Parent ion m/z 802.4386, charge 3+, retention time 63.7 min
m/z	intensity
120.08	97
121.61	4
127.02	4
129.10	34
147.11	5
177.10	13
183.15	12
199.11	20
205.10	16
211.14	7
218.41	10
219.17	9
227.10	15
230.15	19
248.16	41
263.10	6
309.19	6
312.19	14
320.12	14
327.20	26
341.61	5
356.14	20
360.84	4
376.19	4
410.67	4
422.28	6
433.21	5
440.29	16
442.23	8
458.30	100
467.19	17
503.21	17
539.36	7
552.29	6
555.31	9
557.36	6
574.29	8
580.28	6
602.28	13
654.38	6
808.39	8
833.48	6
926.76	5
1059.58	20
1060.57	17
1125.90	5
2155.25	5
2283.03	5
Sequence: FGFDLLDPTKIVPEEFVPITK, 0.99
Mods: none; Chemical formula: C116H177N23O32; Calculated monoisotopic mass: 2404.2930 Da; Intensity explained: 85%; Bond coverage: 10 of 20
Fragment ions: 120.08 [imm F], 129.10 [y1-H2O], 147.11 [y1], 177.10 [a2], 183.15 [PI-CO internal], 199.11 [PT internal], 205.10 [b2], 211.14 [PI internal], 227.10 [PE internal], 230.15 [y2-H2O], 248.16 [y2], 263.10 [FD internal], 309.19 [PTK-H2O internal], 312.19 [PIT internal], 320.12 [GFD internal], 327.20 [PTK internal], 356.14 [PEE internal], 376.19 [FDL internal], 433.21 [GFDL internal], 440.29 [y4-H2O], 442.23 [DPTK internal], 458.30 [y4], 467.19 [b4], 503.21 [PEEF internal], 539.36 [y5-H2O], 552.29 [a5], 557.36 [y5], 580.28 [b5], 602.28 [PEEFV internal], 808.39 [b7], 833.48 [y7], 1059.58 [y9]

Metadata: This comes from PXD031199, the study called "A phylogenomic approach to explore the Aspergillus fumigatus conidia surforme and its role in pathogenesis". Proteins were proteolysed with trypsin. Instrument = Q Exactive HF.